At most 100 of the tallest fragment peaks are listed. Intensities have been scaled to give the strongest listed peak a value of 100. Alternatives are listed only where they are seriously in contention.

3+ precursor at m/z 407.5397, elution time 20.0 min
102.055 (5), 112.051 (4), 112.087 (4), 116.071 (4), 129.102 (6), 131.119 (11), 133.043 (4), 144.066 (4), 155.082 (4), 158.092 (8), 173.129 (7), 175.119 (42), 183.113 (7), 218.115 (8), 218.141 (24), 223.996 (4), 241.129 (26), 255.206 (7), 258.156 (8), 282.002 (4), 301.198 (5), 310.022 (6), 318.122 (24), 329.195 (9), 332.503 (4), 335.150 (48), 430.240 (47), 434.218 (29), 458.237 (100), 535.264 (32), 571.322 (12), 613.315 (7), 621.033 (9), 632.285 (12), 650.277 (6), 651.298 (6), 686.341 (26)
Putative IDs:
* TRAELDTVC(+57.02)R [firm, 99%]
PTMs: carbamidomethylation on C9
Monoisotopic mass: 1219.5979 Da
Precursor mass error: -0.5 ppm
Bonds covered: 8 of 9
Observed mass: 1219.597 Da
Residues whose order the peaks leave open: T1-R2
Ion assignments: 102.055 [E immonium]; 112.087 [R-NH3 immonium]; 133.043 [C(cam) immonium]; 158.092 [y1-NH3+]; 175.119 [y1+]; 241.129 [b2-NH3+]; 258.156 [b2+]; 301.198 [a3+]; 318.122 [y2-NH3+]; 329.195 [b3+]; 335.150 [y2+]; 430.240 [a4+]; 434.218 [y3+]; 458.237 [b4+]; 535.264 [y4+]; 571.322 [b5+]; 632.285 [y5-H2O+]; 686.341 [b6+]

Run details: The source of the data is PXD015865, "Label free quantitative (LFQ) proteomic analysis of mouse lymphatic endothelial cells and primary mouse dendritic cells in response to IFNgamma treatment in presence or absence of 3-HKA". Sampled organism(s): Mus musculus. Label-free proteomics of mouse lymphatic endothelial cells and primary dendritic cells treated with IFN-gamma with or without the biogenic amine 3-HKA. Lysates were fractionated by 1D gel into bands and analysed in triplicate to find pathways that 3-HKA changes. Conditions of this sample: extract: total cell lysate, 1D gel bands. The peptides result from digestion with trypsin. Mass spectrometer: Q Exactive.